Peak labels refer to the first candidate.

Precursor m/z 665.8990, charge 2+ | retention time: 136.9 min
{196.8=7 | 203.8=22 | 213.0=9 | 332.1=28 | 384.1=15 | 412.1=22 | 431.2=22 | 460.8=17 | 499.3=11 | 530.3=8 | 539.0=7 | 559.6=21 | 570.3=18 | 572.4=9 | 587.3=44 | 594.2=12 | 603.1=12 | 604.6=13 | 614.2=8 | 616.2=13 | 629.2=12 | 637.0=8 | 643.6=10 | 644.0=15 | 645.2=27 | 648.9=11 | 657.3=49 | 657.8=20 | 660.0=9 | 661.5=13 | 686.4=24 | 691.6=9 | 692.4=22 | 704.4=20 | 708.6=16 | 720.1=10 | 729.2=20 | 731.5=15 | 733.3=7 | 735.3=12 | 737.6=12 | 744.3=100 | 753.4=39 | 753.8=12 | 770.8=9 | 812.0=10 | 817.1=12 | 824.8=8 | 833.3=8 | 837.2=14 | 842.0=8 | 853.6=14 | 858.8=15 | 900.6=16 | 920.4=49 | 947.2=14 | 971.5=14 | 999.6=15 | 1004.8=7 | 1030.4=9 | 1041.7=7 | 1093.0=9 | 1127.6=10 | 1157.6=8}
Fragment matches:
431.2	y4+
530.3	y5+ +V
645.2	y6+ +D
744.3	y7+ +V
971.5	y9+ +NI
213.0	b2+ +IV
587.3	b5+ +FNI
686.4	b6+ +V
900.6	b8+ +DV
999.6	b9+ +V
1127.6	b10+ +Q
570.3	b5-NH3+
332.1	y3+ or a3+
Leading candidate: IVFNIVDVVQGK (confidence 0.99)
Modified residues: none
Error: +13.4 ppm
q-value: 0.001
Precursor neutral mass: 1329.783 Da

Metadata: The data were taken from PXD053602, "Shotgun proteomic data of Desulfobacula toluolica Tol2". The sample material stems from Desulfobacula toluolica Tol2. Sample conditions: strain: Tol2; material: cells. Cleaved with trypsin. Instrument = Bruker Daltonics amaZon series. Fragments were measured at unit resolution, so match them within 0.5 m/z.